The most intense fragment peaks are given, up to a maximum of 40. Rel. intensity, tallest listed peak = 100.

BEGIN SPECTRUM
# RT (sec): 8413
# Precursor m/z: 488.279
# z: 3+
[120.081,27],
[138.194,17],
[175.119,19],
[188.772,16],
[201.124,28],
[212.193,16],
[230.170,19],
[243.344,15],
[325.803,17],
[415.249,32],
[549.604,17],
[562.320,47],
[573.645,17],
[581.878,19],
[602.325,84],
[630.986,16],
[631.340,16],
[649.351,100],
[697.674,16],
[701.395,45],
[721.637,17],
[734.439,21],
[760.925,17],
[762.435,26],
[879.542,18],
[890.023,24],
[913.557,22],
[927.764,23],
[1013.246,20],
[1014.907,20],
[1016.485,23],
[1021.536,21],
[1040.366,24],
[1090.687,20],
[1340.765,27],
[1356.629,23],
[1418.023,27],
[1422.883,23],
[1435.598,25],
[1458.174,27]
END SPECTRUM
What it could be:
  (tmt)-QGFSLVDIAQR (99%)
PTMs: a TMT 6/10/11-plex tag on the N-terminus
Elemental formula: C62[13C]4H108N17[15N]O19
Calculated mass: 1461.8143 Da
Cleavages seen: 6 of 10
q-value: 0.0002
From protein: Heparan sulfate proteoglycan 2 (Perlecan) (MGAL_10B082162, A0A8B6H9R0)
Position in protein: 1610-1620
Organism: Mytilus galloprovincialis
Observed mass: 1461.815 Da
Residues whose order the peaks leave open: Q1-G2, D7-Q10
What each peak is:
F immonium 120.081
y1 175.119
whole tag 230.170
b2 415.249
b3 562.320
y5 602.325
b4-H2O 631.340
b4 649.351
y6 701.395
a5 734.439
b5 762.435

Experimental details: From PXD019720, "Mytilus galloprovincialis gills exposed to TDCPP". Species: Mytilus galloprovincialis. The sample: run type: fraction series; material: gills; mixed conditions: control, solvent control (acetone) and TDCPP 10 µg/L at 7 and 28 days; extract: high pH reversed-phase peptide fraction; fraction: fraction 6. Proteins were digested with trypsin. The mass spectrometer was LTQ Orbitrap Elite.